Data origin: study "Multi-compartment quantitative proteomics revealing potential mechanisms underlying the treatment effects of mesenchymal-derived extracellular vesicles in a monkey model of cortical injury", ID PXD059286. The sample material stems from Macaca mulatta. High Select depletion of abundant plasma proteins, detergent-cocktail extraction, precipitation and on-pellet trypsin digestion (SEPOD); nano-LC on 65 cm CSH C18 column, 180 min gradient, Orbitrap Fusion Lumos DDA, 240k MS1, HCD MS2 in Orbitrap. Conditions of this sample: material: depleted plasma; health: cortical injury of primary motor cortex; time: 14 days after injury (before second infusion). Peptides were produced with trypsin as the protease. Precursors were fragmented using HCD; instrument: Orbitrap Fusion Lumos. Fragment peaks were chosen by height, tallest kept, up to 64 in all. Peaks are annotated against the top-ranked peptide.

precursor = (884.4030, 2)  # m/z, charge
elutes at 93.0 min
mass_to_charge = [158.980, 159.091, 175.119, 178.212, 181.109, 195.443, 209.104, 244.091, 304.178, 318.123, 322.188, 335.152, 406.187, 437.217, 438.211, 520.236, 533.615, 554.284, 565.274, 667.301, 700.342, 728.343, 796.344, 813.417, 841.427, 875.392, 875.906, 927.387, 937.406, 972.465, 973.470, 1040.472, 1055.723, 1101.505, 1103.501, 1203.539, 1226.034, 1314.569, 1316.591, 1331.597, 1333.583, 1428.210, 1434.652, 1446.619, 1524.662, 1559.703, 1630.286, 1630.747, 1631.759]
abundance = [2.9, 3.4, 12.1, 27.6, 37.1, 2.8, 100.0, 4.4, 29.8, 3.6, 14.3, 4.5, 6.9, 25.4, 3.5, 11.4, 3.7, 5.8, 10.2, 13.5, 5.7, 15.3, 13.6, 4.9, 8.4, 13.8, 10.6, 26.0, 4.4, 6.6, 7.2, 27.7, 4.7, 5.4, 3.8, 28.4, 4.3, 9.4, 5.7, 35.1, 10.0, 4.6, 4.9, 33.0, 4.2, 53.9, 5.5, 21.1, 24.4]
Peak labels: [(175.119, "y1 +R"), (335.152, "y2 +C(+57.02)"), (406.187, "y3 +A"), (520.236, "y4 +N"), (667.301, "y5 +F"), (796.344, "y6 +E"), (927.387, "y7 +M"), (1040.472, "y8 +L"), (1203.539, "y9 +Y"), (1331.597, "y10 +Q"), (1446.619, "y11 +D"), (1559.703, "y12 +L"), (1630.747, "y13 +A"), (209.104, "b2 +HA"), (322.188, "b3 +L"), (437.217, "b4 +D"), (565.274, "b5 +Q"), (728.343, "b6 +Y"), (841.427, "b7 +L"), (972.465, "b8 +M"), (1101.505, "b9 +E"), (318.123, "y2-NH3"), (1314.569, "y10-NH3"), (304.178, "b3-H2O"), (181.109, "a2"), (700.342, "a6"), (875.392, "precursor-H2O++"), (973.470, "b8 isotope"), (1631.759, "y13 isotope")]
Best candidate: HALDQYLMEFNAC(+57.02)R [0.99]
Mods: carbamidomethylation on C13 | Elemental formula: C76H114N22O23S2 | Theoretical neutral mass: 1766.7869 Da | Precursor mass error: +2.6 ppm | Cleavages seen: 13 of 13 | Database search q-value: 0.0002 | Order taken from the database: none